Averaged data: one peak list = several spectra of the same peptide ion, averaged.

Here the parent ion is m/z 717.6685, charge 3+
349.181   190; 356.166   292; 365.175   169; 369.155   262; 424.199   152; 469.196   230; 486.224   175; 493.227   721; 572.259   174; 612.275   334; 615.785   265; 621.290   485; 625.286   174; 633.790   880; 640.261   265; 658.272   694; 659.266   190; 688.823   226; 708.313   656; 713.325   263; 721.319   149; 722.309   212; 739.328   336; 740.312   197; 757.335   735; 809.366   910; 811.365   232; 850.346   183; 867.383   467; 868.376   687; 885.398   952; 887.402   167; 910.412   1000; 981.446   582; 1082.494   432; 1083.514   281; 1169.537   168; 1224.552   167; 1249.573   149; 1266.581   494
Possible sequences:
#1 QANATN[Deamidated]GVQPSTATTSQGSSSR - 90%
#2 QAN[Deamidated]ATNGVQPSTATTSQGSSSR - 5%
Mods: deamidation on N6; Calculated mass: 2149.9836 Da; Matched intensity: 81%
Annotated peaks under the best match:
mz,ion
910.41,y9
885.40,b9
809.37,y8
633.79,y13^2+
757.34,b8
493.23,y5
658.27,b7
868.38,b9-NH3
708.31,y7
981.45,y10
1266.58,y13
621.29,y6
867.38,b9-H2O
1082.49,y11
739.33,b8-H2O
1083.51,y11 13C
640.26,b7-H2O
469.20,b5-NH3
688.82,y14-H2O^2+
740.31,b8-NH3
349.18,y3
659.27,b7 13C
486.22,b5
625.29,y13-NH3^2+
1169.54,y12
1224.55,b13-NH3
1249.57,y13-NH3

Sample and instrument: The sample was taken from Zea mays. Frag. method: CID.